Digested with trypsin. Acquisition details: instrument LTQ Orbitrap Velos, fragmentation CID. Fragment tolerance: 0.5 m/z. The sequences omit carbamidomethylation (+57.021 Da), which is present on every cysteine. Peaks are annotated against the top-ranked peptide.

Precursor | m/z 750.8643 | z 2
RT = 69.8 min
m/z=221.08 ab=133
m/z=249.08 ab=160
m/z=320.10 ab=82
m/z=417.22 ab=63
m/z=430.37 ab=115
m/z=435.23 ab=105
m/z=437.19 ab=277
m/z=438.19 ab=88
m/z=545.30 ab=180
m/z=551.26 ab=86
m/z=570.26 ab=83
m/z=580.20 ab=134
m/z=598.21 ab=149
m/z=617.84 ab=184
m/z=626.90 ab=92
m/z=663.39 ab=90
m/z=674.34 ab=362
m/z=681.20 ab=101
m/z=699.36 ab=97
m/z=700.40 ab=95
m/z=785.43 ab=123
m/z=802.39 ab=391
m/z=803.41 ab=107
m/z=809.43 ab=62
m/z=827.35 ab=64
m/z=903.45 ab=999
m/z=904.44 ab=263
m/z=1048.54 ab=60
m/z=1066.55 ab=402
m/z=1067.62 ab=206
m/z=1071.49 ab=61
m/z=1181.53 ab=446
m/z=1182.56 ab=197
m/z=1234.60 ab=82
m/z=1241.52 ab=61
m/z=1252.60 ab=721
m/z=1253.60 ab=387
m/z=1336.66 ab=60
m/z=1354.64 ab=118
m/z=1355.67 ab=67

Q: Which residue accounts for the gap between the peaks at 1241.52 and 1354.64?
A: The gap equals 113.12 and corresponds to leucine or isoleucine (L/I), which has a residue mass of 113.08.

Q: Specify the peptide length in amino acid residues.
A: Length: 13 residues.

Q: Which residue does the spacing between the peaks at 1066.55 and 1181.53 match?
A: The match is aspartate (D): gap 114.98, residue mass 115.03.

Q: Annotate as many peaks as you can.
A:
430.37  y4
545.30  y5
674.34  y6
802.39  y7
903.45  y8
1066.55  y9
1181.53  y10
1252.60  y11
626.90  y11^2+
249.08  b2
320.10  b3
435.23  b4
598.21  b5
699.36  b6
827.35  b7
1071.49  b9
1241.52  b11
1354.64  b12
785.43  y7-NH3
1048.54  y9-H2O
1234.60  y11-H2O
617.84  y11-H2O^2+
417.22  b4-H2O
580.20  b5-H2O
681.20  b6-H2O
809.43  b7-H2O
1336.66  b12-H2O
221.08  a2
570.26  a5
803.41  y7 13C
904.44  y8 13C
1067.62  y9 13C
1182.56  y10 13C
1253.60  y11 13C
1355.67  b12 13C

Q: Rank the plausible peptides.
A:
* TFADYTQEDGLIK - almost certain, 99%